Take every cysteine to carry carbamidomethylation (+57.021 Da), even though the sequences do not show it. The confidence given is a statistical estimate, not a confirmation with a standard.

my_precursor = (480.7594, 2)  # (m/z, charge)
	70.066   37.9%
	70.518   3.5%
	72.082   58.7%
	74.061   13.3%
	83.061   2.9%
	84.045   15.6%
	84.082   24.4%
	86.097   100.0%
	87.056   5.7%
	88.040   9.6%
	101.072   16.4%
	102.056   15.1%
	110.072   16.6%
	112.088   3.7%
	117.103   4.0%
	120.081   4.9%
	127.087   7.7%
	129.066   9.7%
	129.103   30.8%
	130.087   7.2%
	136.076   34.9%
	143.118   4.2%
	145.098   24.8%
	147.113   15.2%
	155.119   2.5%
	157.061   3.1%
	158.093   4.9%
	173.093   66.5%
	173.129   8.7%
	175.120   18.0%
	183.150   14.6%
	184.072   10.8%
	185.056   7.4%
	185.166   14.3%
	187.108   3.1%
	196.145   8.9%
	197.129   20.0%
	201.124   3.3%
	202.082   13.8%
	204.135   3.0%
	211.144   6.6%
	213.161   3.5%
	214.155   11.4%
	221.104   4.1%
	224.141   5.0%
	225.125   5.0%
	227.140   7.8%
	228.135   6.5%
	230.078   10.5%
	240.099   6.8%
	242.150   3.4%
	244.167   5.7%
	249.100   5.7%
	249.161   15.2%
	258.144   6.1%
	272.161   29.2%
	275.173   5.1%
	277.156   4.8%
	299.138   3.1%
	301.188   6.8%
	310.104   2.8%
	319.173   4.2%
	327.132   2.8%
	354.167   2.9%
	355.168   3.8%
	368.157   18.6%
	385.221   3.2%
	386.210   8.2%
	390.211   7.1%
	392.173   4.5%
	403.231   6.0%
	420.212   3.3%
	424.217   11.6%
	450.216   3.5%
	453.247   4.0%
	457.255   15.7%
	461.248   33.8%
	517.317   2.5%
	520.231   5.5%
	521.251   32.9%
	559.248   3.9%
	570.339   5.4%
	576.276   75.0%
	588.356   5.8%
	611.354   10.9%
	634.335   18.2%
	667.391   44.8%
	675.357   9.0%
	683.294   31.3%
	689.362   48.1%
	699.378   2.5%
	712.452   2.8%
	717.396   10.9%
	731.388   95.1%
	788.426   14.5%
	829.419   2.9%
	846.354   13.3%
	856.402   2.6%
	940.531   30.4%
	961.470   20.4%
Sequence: TAVIN[Deamidated]AASGR (99%)
Calculated mass: 959.5036 Da | Mass error: +0.7 ppm | Intensity explained: 35% | Bonds covered: 7 of 9 | Residues whose order the peaks leave open: T1-A2, S8-G9
Annotated peaks: 86.097 is immonium L/I; 576.276 is y6; 173.093 is b2; 72.082 is immonium V; 689.362 is y7; 461.248 is y5; 272.161 is b3; 145.098 is a2; 175.120 is y1; 788.426 is y8; 74.061 is a1; 390.211 is y4; 244.167 is a3; 158.093 is y1-NH3; 319.173 is y3; 559.248 is y6-NH3; 112.088 is immonium R-NH3

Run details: The sample analysed here came from Enterobacter cloacae. The sample: strain: ATCC 23355; material: cell lysate; extract: streptavidin enrichment of click-labelled proteins. Proteolysis: trypsin. MS/MS acquired on Q Exactive Plus. Note that fragments of known charge are reported as if singly charged.